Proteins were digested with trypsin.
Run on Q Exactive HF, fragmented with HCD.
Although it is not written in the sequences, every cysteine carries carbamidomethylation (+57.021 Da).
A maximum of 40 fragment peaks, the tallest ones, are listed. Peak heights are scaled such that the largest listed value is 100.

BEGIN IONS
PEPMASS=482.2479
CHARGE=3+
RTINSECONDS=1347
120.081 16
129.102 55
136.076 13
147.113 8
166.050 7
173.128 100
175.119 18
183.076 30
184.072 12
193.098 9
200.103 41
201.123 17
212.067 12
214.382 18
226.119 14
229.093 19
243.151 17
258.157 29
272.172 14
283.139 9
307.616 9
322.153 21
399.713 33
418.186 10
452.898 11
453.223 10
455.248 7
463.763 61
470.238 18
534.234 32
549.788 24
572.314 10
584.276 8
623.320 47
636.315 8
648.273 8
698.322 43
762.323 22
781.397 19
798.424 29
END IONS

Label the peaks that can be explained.
| m/z | ion |
|---|---|
| 175.119 | y1 +R |
| 272.172 | y2 +P |
| 243.151 | y4²⁺ +GR |
| 798.424 | y7 +PSE |
| 399.713 | y7²⁺ |
| 463.763 | y8²⁺ +K |
| 549.788 | y10²⁺ +GD |
| 623.320 | y11²⁺ +F |
| 200.103 | b2 +AQ |
| 781.397 | y7-NH3 |
| 455.248 | y8-NH3²⁺ |
| 183.076 | b2-NH3 |
| 120.081 | imm(F) |

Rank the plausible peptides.
1. AQFGDKPSEGRPR, confident